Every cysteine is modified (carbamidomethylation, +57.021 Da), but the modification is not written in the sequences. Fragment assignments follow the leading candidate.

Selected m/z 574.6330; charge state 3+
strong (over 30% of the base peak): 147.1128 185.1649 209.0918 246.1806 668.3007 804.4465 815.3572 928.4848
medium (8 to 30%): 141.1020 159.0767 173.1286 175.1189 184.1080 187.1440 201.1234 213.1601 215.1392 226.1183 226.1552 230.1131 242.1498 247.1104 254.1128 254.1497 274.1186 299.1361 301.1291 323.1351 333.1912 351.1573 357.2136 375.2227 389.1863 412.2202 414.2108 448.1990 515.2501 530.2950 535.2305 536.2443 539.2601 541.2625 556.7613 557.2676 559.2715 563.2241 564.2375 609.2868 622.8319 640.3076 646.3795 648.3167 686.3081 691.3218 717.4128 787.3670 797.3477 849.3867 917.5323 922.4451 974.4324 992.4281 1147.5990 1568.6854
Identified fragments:
147.1128 y1 +K
246.1806 y2 +V
375.2227 y3 +E
646.3795 y6 +GTL
717.4128 y7 +A
804.4465 y8 +S
917.5323 y9 +L
668.3007 b5
357.2136 y3-18
226.1183 b2-17
609.2868 b11-17^2
640.3076 a5
230.1131 AGT internal
414.2108 YHL internal
448.1990 FYH internal
563.2241 DFYH internal
Call: NKDFYHLSAGTLEVK [firm, 99%]
Mods: none; Calculated monoisotopic mass: 1720.8784 Da; Mass error: -0.7 ppm; Bonds covered: 8 of 14; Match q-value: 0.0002; Source protein: Mitochondrial outer membrane protein porin (MMYC01_203159, A0A175VWW7); Residues: 18-32; Organism: Madurella mycetomatis; Observed mass: 1720.877 Da; Termini: one end was not made by the enzyme

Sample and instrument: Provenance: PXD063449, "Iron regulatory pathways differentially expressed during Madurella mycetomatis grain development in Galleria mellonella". The sample was sourced from Madurella mycetomatis. The sample: strain: MM55; material: mycelia; treatment: iron limitation; time: 7 days; medium: iron-deplete yeast nitrogen base with glucose and glutamine, pH 6.5; extract: SDS lysate, FASP tryptic digest. Enzymatic digestion was performed using trypsin. Fragment spectra were generated by HCD and measured on Q Exactive.